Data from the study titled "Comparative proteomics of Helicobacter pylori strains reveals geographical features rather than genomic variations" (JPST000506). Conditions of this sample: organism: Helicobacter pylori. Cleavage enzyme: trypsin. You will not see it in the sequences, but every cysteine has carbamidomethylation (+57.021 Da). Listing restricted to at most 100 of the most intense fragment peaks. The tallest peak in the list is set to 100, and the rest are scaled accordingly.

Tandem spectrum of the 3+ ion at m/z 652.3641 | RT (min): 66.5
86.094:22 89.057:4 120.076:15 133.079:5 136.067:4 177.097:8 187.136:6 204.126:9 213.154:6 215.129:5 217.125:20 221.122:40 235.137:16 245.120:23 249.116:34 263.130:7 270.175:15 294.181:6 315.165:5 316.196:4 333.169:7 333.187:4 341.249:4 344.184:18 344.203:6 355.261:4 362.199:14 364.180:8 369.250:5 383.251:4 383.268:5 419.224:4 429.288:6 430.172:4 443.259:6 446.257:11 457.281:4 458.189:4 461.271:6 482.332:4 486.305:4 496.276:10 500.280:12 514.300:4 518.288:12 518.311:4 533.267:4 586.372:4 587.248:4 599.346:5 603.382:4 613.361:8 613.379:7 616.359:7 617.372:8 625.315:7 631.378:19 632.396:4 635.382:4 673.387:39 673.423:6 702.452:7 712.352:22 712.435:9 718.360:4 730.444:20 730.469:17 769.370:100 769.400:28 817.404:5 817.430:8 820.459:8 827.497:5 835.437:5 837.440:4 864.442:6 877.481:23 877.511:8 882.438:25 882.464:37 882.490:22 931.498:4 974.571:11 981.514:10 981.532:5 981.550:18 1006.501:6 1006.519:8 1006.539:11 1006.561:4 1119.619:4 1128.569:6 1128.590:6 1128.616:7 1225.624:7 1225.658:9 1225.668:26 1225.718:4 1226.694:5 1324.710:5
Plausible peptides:
1) TFIVGLVPFVIGSETTFK | 99%
Modified residues: none
Calculated mass: 1954.0816 Da
Precursor error: -5.7 ppm
Cleavages seen: 14 of 17
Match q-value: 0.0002
Observed mass: 1954.070 Da
Residues whose order the peaks leave open: T1-F2, F17-K18
Ion assignments:
- 294.18: y2
- 496.28: y4
- 625.32: y5
- 712.35: y6
- 769.37: y7
- 882.46: y8
- 981.53: y9
- 1128.59: y10
- 1225.66: y11
- 1324.71: y12
- 249.12: b2
- 362.20: b3
- 461.27: b4
- 518.29: b5
- 631.38: b6
- 730.44: b7
- 827.50: b8
- 974.57: b9
- 864.44: y8-H2O
- 344.20: b3-H2O
- 443.26: b4-H2O
- 500.28: b5-H2O
- 613.38: b6-H2O
- 712.44: b7-H2O
- 1225.72: b12-H2O
- 221.12: a2
- 603.38: a6
- 702.45: a7
- 270.18: int(IVG)
- 369.25: int(VGLV)
- 383.27: int(IVGL)
- 457.28: int(LVPF)
- 514.30: int(PFVIG)
- 86.09: imm(L/I)
Another precursor seems to contribute: YVTLQETLEGFGGILEGK, 3+, precursor 652.01. Ions: b3 364.18, y4 446.26, y6 616.36, y7 673.39, y8 820.46, y9 877.48, y10 1006.52